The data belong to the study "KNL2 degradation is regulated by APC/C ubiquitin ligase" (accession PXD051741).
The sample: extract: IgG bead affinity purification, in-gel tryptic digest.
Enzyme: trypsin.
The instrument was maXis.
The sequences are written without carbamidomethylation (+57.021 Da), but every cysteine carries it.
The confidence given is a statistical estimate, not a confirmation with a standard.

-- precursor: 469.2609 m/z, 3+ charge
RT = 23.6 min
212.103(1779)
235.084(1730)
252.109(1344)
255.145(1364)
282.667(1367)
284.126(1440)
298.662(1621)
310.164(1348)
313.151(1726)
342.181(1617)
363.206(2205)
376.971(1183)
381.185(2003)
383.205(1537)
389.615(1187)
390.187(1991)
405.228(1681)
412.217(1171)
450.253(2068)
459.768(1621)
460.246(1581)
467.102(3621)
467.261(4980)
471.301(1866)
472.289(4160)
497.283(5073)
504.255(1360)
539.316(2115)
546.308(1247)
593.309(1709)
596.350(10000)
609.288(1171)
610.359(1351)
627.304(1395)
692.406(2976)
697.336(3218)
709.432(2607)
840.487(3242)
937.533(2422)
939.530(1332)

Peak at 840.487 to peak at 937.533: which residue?
Observed difference: 97.046. Matching residue: proline (P). Residue mass: 97.053.

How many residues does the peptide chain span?
It has 13 residues.

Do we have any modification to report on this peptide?
No, nothing to report.

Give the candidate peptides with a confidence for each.
GPGEKPMIVVNHK (confidence 99%)

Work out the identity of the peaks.
b3+ (212.103); internal PGE (284.126); y3-NH3+ (381.185); internal PGEK (412.217); y12+++ (450.253); y4+ (497.283); y5+ (596.350); y6-NH3+ (692.406); b7+ (697.336); y6+ (709.432); y7+ (840.487); y8+ (937.533)